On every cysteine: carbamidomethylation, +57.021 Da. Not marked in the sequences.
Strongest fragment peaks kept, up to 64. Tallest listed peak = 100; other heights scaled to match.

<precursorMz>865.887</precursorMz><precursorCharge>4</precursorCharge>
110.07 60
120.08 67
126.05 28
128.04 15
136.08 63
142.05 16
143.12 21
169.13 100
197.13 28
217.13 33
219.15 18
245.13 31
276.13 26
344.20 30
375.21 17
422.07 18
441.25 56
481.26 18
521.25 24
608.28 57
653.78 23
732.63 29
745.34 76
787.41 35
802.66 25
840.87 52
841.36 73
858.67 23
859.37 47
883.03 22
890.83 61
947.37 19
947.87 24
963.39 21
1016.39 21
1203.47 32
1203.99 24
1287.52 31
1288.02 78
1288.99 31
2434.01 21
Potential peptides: {"VPPFVFQAPAPDYHLDYCSMYTDHSVCSR selected as M+1": "fairly confident"}
Bonds covered: 9 of 28
Protein match: Multiple epidermal growth factor-like domains protein 8 (MEGF8, Q7Z7M0)
Species: Homo sapiens
Neutral mass: 3459.519 Da (M+1 peak)
Residues the ladder does not order: V1-P2, P3-F4, V5-A8, P9-A10, P11-H14, D16-D23, V26-R29
Annotated peaks: 169.13 -> a2 | 1288.02 -> y21^2+i | 745.34 -> y6 | 120.08 -> immonium F | 136.08 -> immonium Y | 890.83 -> y14^2 | 110.07 -> immonium H | 608.28 -> y5 | 441.25 -> b4 | 1203.47 -> y19^2 | 245.13 -> y2-NH3 | 1287.52 -> y21^2 | 344.20 -> int. PFV | 197.13 -> b2 | 276.13 -> int. FQ | 802.66 -> y19^3 | 521.25 -> y4 | 947.87 -> y15^2+i | 858.67 -> y21^3 | 947.37 -> y15^2

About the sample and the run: The origin of the sample is Homo sapiens. Sample conditions: material: cerebrospinal fluid; method: label-free nanoLC-MS/MS, Q Exactive DDA Top12. Precursor fragmentation: HCD.